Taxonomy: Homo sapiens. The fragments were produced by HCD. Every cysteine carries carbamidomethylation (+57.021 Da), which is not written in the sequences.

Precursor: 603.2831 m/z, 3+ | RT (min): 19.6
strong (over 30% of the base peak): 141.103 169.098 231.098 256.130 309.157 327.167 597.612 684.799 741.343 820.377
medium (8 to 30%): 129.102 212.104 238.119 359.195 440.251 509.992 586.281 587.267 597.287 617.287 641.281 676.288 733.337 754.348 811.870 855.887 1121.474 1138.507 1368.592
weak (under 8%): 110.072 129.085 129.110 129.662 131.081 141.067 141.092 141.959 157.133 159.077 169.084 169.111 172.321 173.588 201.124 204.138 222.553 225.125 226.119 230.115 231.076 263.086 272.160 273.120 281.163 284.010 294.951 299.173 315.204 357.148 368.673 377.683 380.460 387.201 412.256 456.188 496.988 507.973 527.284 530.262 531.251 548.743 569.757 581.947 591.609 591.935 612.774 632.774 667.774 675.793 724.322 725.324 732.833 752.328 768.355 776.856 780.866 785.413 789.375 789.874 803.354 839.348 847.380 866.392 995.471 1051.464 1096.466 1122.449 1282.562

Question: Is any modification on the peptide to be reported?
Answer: No reportable modification.

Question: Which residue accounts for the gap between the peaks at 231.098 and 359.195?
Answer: Gap of 128.097 observed, consistent with residue mass 128.095 for lysine (K).

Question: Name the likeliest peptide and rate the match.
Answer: PASAISGQNNNHSGNKPD
P(correct): 99%

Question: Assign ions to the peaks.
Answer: 110.07 [immonium H], 131.08 [internal AS-CO], 141.07 [internal AS-H2O], 141.10 [a(2)], 159.08 [internal AS], 169.10 [b(2)], 201.12 [internal IS], 212.10 [internal ASA-H2O], 230.12 [internal ASA], 231.10 [y(2)], 238.12 [b(3)-H2O], 256.13 [b(3)], 272.16 [internal SAI], 273.12 [internal SGQ], 299.17 [a(4)], 309.16 [b(4)-H2O], 327.17 [b(4)], 359.20 [y(3)], 368.67 [y(7)-H2O++], 377.68 [y(7)++], 387.20 [internal SGNK], 412.26 [a(5)], 440.25 [b(5)], 527.28 [b(6)], 530.26 [y(5)], 548.74 [y(10)++], 587.27 [b(12)-H2O++], 597.29 [prec-H2O+++], 597.61 [prec-NH3+++], 612.77 [y(11)++], 617.29 [y(6)], 632.77 [y(12)-NH3++], 641.28 [y(12)++], 675.79 [y(13)-H2O++], 676.29 [y(13)-NH3++], 684.80 [y(13)++], 725.32 [b(15)++], 732.83 [y(14)-NH3++], 741.34 [y(14)++], 754.35 [y(7)], 768.36 [y(15)-NH3++], 776.86 [y(15)++], 780.87 [b(16)-NH3++], 789.38 [b(16)++], 789.87 [b(16)++ isotope], 811.87 [y(16)-NH3++], 820.38 [y(16)++], 847.38 [y(17)-NH3++], 855.89 [y(17)++], 1096.47 [y(10)], 1368.59 [y(13)]

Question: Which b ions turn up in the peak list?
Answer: b2, b3, b4, b5, b6, b15 and b16.

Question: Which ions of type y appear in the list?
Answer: y2, y3, y5, y6, y7, y10, y11, y12, y13, y14, y15, y16 and y17.

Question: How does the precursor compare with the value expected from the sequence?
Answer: Error +1.6 ppm vs. calculated m/z 603.2821.